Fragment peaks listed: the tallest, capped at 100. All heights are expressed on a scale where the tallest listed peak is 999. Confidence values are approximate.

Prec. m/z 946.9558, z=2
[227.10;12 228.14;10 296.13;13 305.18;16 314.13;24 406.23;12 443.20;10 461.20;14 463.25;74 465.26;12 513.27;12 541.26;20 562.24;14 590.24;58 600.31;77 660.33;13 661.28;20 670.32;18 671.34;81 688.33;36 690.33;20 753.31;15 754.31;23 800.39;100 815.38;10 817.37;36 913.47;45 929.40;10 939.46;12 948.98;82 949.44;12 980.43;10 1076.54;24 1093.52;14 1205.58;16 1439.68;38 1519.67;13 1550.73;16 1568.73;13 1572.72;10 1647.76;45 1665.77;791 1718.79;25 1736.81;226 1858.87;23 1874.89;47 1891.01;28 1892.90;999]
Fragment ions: 305.18 (y3 +GTK); 406.23 (y4 +T); 463.25 (y5 +G); 600.31 (y6 +H); 671.34 (y7 +A); 800.39 (y8 +E); 913.47 (y9 +I); 1076.54 (y10 +Y); 1205.58 (y11 +E); 1439.68 (y13 +SF); 1568.73 (y14 +E); 1665.77 (y15 +P); 1736.81 (y16 +A); 228.14 (b3 +GVA); 541.26 (b6 +PES); 688.33 (b7 +F); 817.37 (b8 +E); 980.43 (b9 +Y); 1093.52 (b10 +I); 1647.76 (y15-H2O); 1718.79 (y16-H2O); 670.32 (b7-H2O); 513.27 (a6); 660.33 (a7); 1892.90 (p); 227.10 (internal PE); 296.13 (internal PES-H2O); 314.13 (internal PES); 461.20 (internal PESF); 590.24 (internal PESFE); 753.31 (internal PESFEY)
Possible peptides:
* GVAPESFEYIEAHGTGTK (very strong)
Calculated monoisotopic mass: 1891.8952 Da
Error: +1.0 ppm
Cleavages seen: 14 of 17
From protein: Fatty acid synthase (FASN, P49327)
Species: Homo sapiens
Peptide ends: one end was not made by the enzyme
Order not fixed by the main ion series: G1-V2, G16-K18

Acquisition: The sample under study is from Homo sapiens. Sample conditions: strain: Caco-2; material: cells. Digested with trypsin. Instrument | Q Exactive. The peak lists were processed by MaxQuant, which moves fragments of known charge to their 1+ m/z.